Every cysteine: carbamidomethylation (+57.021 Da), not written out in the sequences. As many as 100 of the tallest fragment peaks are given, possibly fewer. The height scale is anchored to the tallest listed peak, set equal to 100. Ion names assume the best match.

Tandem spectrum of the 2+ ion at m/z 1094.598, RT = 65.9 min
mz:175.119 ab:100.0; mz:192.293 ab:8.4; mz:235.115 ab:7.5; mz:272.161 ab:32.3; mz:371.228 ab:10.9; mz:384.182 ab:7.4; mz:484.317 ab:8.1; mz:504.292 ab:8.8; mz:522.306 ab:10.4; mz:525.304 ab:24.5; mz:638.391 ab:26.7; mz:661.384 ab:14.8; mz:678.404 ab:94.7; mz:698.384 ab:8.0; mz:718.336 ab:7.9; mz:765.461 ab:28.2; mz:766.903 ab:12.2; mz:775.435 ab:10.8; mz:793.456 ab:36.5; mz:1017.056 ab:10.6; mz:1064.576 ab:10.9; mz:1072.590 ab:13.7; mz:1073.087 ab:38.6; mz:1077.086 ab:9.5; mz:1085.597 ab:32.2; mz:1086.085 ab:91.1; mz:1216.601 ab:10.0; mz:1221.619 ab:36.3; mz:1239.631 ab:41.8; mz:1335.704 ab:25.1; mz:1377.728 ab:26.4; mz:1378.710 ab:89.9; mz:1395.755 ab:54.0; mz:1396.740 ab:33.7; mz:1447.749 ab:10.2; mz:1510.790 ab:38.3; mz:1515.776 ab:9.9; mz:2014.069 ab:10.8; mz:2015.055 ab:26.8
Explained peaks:
y1 175.119
y5 678.404
y13(2+) 766.903
b3 272.161
b4 371.228
b5 484.317
b8 793.456
b14 1395.755
b14(2+) 698.384
b15 1510.790
b19 2014.069
y5-NH3 661.384
y12-NH3 1378.710
y13-NH3 1515.776
b7-H2O 638.391
a8 765.461
precursor-H2O(2+) 1085.597
precursor-NH3(2+) 1086.085
int ALYR 504.292
Candidate sequences: {"TGIVLTAHPTFGLSDALYRR": "90%"}
Mods: none
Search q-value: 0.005
Measured neutral mass: 2187.181 Da
Residues whose order the peaks leave open: T1-I3, T6-A7, P9-S14, A16-R19

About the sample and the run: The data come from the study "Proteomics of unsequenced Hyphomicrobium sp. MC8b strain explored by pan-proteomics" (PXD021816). Derived from Hyphomicrobium sp. MC8b. Sample details: strain: MC8b; material: cells; medium: mineral minimal medium; time: exponential phase; genome: PRJEB40967. Protein digestion was performed with trypsin. What were the spectra measured on? Q Exactive HF.